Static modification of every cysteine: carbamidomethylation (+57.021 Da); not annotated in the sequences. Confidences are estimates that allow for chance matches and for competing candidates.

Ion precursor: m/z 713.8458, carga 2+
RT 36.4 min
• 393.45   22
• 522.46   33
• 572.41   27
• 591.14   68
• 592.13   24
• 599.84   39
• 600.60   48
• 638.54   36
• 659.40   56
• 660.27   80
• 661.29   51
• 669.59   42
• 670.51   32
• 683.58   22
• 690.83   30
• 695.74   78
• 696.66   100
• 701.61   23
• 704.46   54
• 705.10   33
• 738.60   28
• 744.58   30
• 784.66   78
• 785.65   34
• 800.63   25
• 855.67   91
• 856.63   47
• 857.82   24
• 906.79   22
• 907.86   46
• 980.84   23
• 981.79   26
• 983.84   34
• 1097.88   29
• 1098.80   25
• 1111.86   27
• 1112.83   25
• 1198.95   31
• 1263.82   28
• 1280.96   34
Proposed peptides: {"LDTNQADFEFVK": 0.99}
Molecular formula: C64H95N15O22; Matched intensity: 37%; Cleavages seen: 9 of 11; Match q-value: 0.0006; Neutral mass: 1425.677 Da; Specificity: one end was not made by the enzyme; Stretches of unproven order: L1-D2, F10-V11
Interpreted peaks:
• 393.45   22 = y3
• 522.46   33 = y4
• 572.41   27 = b5
• 591.14   68 = unknown
• 592.13   24 = unknown
• 599.84   39 = unknown
• 600.60   48 = unknown
• 638.54   36 = unknown
• 659.40   56 = unknown
• 660.27   80 = unknown
• 661.29   51 = unknown
• 669.59   42 = y5
• 670.51   32 = unknown
• 683.58   22 = unknown
• 690.83   30 = unknown
• 695.74   78 = unknown
• 696.66   100 = unknown
• 701.61   23 = unknown
• 704.46   54 = unknown
• 705.10   33 = parent-18^2
• 738.60   28 = unknown
• 744.58   30 = unknown
• 784.66   78 = y6
• 785.65   34 = y6+i
• 800.63   25 = unknown
• 855.67   91 = y7
• 856.63   47 = y7+i
• 857.82   24 = unknown
• 906.79   22 = unknown
• 907.86   46 = unknown
• 980.84   23 = unknown
• 981.79   26 = unknown
• 983.84   34 = y8
• 1097.88   29 = y9
• 1098.80   25 = y9+i
• 1111.86   27 = unknown
• 1112.83   25 = unknown
• 1198.95   31 = y10
• 1263.82   28 = b11-17
• 1280.96   34 = b11

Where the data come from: Organisms in this study: Mycoplasmoides genitalium G37 and Mycoplasma mycoides subsp. capri str. GM12. Sample details: strain: JCVI-Syn3A; material: membrane-enriched cell fraction; genotype: synthetic minimal genome; medium: SP4 medium with 3 mg/mL maltose; time: stationary phase; extract: trypsin/Lys-C digest, C18 cleanup. Digestion enzyme: trypsin. The mass spectrometer was LTQ Orbitrap Velos Pro. Fragment masses are of low resolution, good to about 0.5 m/z.